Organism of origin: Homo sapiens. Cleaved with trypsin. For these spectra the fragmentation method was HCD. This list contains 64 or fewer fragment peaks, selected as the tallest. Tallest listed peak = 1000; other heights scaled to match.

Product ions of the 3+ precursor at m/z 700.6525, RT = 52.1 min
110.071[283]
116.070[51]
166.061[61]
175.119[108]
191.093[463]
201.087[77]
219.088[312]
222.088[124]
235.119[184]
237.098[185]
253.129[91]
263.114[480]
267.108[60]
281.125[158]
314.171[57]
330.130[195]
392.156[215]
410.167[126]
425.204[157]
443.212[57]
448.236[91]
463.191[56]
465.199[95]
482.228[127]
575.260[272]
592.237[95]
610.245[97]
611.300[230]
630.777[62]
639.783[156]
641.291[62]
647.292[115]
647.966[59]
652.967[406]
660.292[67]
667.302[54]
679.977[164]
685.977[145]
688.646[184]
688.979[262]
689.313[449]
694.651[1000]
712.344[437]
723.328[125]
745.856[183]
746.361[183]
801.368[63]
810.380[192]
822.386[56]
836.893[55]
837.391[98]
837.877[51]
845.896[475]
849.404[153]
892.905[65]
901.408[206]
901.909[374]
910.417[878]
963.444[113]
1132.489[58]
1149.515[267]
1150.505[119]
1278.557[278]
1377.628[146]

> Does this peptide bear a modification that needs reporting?
Yes, list acetylation on the N-terminus and carbamidomethylation on C15.

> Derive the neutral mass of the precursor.
The m/z less the proton mass (1.00728), all multiplied by 3, is 2098.936 Da.

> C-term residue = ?
R, arginine.

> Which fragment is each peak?
| m/z | ion |
|---|---|
| 175.119 | y1 +R |
| 448.236 | y3 +C(+57.02)I |
| 611.300 | y4 +Y |
| 712.344 | y5 +T |
| 849.404 | y6 +H |
| 425.204 | y6(2+) |
| 963.444 | y7 +N |
| 482.228 | y7(2+) |
| 1149.515 | y9 +GE |
| 575.260 | y9(2+) |
| 1278.557 | y10 +E |
| 639.783 | y10(2+) |
| 1377.628 | y11 +V |
| 689.313 | y11(2+) |
| 745.856 | y12(2+) +I |
| 810.380 | y13(2+) +E |
| 845.896 | y14(2+) +A |
| 910.417 | y15(2+) +E |
| 652.967 | y16(3+) +H |
| 281.125 | b2 +(+42.01)-TH |
| 410.167 | b3 +E |
| 610.245 | b5 +AE |
| 723.328 | b6 +I |
| 822.386 | b7 +V |
| 1132.489 | y9-17 |
| 630.777 | y10-18(2+) |
| 801.368 | y13-18(2+) |
| 836.893 | y14-18(2+) |
| 837.391 | y14-17(2+) |
| 901.408 | y15-18(2+) |
| 901.909 | y15-17(2+) |
| 263.114 | b2-18 |
| 392.156 | b3-18 |
| 463.191 | b4-18 |
| 592.237 | b5-18 |
| 116.070 | a1 |
| 253.129 | a2 |
| 694.651 | prec-18(3+) |
| 201.087 | EA internal |
| 267.108 | HE internal |
| 314.171 | AEI internal |
| 330.130 | EAE internal |
| 443.212 | EAEI internal |
| 110.071 | imm. H |
| 746.361 | y12(2+) iso1 |

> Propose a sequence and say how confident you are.
#1 (+42.01)-THEAEIVEGENHTYC(+57.02)IR, confident, 99%